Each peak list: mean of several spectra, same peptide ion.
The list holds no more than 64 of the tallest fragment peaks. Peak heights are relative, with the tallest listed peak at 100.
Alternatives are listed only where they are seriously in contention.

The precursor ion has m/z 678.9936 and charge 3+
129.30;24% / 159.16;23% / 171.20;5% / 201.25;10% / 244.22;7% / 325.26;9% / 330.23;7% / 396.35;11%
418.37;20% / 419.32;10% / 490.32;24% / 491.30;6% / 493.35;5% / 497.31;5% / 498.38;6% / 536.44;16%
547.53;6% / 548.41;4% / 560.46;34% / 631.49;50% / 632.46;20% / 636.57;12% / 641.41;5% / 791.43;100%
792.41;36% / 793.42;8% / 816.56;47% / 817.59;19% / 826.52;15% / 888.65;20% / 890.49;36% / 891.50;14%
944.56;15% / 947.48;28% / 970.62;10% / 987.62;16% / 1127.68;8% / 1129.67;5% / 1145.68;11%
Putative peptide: RDM(ox)AWDVGTGNGQAAASLAK (prob. 98%)
Modified residues: oxidation on M3
Molecular formula: C84H135N27O30S
Intensity explained: 78%
Cleavages seen: 9 of 19
Fragment ions: {"a(1)+ or y(1)-H2O+": 129.30, "immonium W": 159.16, "y(2)-NH3+": 201.25, "a(2)+": 244.22, "b(6)++": 396.35, "y(4)+": 418.37, "b(4)+": 490.32, "b(4)+ iso1": 491.30, "y(6)+": 560.46, "y(7)+": 631.49, "y(7)+ iso1": 632.46, "b(6)+": 791.43, "b(6)+ iso1": 792.41, "y(9)+": 816.56, "y(9)+ iso1": 817.59, "b(7)+": 890.49, "b(7)+ iso1": 891.50, "b(8)+": 947.48, "y(11)-NH3+": 970.62, "y(11)+": 987.62, "y(13)-H2O+": 1127.68, "y(13)+": 1145.68}

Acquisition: Taxonomy: Zea mays. The method of fragmentation was HCD. Fragments were measured at unit resolution, so match them within 0.5 m/z.